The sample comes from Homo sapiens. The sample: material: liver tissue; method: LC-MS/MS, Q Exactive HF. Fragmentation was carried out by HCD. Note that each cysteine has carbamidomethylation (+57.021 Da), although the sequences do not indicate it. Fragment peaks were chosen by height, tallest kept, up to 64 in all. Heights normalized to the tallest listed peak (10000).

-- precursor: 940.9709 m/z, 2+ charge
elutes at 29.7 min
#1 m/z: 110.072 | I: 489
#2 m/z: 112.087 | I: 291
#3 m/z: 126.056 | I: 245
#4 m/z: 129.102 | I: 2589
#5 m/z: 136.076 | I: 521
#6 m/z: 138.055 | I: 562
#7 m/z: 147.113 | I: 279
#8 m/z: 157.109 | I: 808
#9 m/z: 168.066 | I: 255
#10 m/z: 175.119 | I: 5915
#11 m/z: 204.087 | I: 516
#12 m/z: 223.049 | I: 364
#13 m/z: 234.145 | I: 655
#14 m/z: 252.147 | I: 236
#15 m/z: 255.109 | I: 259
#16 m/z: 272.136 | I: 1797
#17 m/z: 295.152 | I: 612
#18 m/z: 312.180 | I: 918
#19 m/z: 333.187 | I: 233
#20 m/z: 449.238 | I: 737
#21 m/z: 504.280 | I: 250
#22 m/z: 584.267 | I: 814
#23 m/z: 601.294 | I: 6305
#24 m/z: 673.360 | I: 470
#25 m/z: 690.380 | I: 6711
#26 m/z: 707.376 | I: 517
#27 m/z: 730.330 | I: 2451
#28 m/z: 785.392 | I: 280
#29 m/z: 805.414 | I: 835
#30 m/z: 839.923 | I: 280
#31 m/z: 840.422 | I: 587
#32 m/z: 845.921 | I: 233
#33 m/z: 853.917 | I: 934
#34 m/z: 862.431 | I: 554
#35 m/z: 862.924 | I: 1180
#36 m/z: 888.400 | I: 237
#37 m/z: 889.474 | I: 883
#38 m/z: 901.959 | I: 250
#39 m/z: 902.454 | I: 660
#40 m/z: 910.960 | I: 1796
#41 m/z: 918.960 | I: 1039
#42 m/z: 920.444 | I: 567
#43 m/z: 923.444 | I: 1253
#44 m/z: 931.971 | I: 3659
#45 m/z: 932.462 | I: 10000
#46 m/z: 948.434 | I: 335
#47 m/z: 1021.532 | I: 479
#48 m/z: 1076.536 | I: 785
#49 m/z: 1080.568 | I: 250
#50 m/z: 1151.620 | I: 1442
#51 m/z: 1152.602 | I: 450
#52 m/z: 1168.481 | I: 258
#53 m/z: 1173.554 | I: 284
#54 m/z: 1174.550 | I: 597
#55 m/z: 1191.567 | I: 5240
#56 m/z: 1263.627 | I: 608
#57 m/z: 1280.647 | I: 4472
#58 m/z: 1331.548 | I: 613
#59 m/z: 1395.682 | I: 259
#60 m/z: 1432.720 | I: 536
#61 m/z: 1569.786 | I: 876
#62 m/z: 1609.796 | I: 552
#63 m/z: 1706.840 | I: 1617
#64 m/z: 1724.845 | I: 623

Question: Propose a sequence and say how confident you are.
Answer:
1. RDITDEAFKDQIHHR (prob. 0.99)

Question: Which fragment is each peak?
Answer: 110.07 (immonium H) | 112.09 (immonium R-NH3) | 157.11 (y1-H2O+) | 175.12 (y1+) | 255.11 (b2-NH3+) | 272.14 (b2+) | 295.15 (y2-NH3+) | 312.18 (y2+) | 449.24 (y3+) | 584.27 (b5-NH3+) | 601.29 (b5+) | 673.36 (y5-NH3+) | 690.38 (y5+) | 730.33 (b6+) | 785.39 (b13++) | 805.41 (y6+) | 853.92 (b14++) | 862.92 (y14++) | 920.44 (a8+) | 931.97 (precursor-H2O++) | 932.46 (precursor-NH3++) | 948.43 (b8+) | 1076.54 (b9+) | 1080.57 (y8+) | 1151.62 (y9+) | 1173.55 (b10-H2O+) | 1174.55 (b10-NH3+) | 1191.57 (b10+) | 1263.63 (y10-NH3+) | 1280.65 (y10+) | 1395.68 (y11+) | 1432.72 (b12+) | 1569.79 (b13+) | 1609.80 (y13+) | 1706.84 (b14+) | 1724.85 (y14+)

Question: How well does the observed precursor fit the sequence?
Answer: The calculated m/z is 940.9717, so the error is -0.9 ppm.

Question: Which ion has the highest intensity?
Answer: The signal at m/z 932.462 is annotated precursor-NH3++: the whole peptide after loss of ammonia.

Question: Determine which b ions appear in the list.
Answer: b2, b5, b6, b8, b9, b10, b12, b13 and b14.